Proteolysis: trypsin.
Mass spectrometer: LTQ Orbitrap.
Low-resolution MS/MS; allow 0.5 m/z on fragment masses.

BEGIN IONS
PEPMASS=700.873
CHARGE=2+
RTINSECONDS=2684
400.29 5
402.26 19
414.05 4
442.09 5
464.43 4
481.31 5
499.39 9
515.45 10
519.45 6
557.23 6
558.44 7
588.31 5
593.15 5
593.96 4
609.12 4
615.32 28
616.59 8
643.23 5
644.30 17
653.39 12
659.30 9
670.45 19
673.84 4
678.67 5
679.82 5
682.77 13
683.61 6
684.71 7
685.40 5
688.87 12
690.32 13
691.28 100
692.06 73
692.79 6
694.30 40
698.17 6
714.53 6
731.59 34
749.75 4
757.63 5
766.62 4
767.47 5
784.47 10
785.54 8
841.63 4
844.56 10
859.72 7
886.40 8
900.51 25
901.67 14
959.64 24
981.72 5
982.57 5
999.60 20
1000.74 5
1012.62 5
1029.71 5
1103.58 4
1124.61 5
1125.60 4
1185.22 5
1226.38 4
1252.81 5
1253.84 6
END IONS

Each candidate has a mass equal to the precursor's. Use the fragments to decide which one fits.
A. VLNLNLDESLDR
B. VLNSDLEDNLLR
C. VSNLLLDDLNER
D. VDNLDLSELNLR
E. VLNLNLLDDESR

D: VDNLDLSELNLR. The matched b and y ions number 2 for A, 5 for B, 2 for C, 14 for D and 2 for E.

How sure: 0.99
Ion assignments:
| m/z | ion |
|---|---|
| 731.59 | y6 |
| 959.64 | y8 |
| 999.60 | b9 |
| 402.26 | y3 |
| 670.45 | b6 |
| 644.30 | y5 |
| 653.39 | b6-NH3 |
| 844.56 | y7 |
| 515.45 | y4 |
| 714.53 | y6-NH3 |
| 1000.74 | b9 isotope |
| 982.57 | b9-NH3 |